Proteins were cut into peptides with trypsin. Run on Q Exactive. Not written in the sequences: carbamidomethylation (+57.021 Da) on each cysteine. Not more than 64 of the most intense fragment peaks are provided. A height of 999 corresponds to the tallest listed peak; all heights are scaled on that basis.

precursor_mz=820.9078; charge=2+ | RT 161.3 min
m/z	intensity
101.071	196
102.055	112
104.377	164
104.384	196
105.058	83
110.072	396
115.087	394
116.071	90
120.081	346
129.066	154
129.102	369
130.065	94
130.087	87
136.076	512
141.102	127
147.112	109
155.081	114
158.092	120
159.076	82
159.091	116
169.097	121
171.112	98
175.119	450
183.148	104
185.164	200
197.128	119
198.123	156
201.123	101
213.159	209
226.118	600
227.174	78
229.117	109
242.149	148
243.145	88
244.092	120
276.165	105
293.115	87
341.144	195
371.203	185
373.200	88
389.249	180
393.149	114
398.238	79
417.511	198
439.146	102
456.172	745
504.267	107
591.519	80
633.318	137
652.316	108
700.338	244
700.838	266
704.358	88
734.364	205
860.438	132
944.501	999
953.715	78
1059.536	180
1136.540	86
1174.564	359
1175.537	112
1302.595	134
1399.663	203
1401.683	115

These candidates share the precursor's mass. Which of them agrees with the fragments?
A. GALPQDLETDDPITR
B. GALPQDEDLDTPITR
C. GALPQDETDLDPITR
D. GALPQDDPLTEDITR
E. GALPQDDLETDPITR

Option: D; peptide: GALPQDDPLTEDITR. Matches among the b and y ions: 10 for A, 10 for B, 10 for C, 13 for D and 11 for E.

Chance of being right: 0.99
Marked peaks: 175.119 (y1), 276.165 (y2), 389.249 (y3), 633.318 (y5), 734.364 (y6), 944.501 (y8), 1059.536 (y9), 1174.564 (y10), 1302.595 (y11), 1399.663 (y12), 700.338 (y12^2), 129.066 (b2), 242.149 (b3), 158.092 (y1-NH3), 101.071 (a2), 341.144 (internal PQD), 456.172 (internal PQDD), 102.055 (imm E), 700.838 (y12^2 iso1)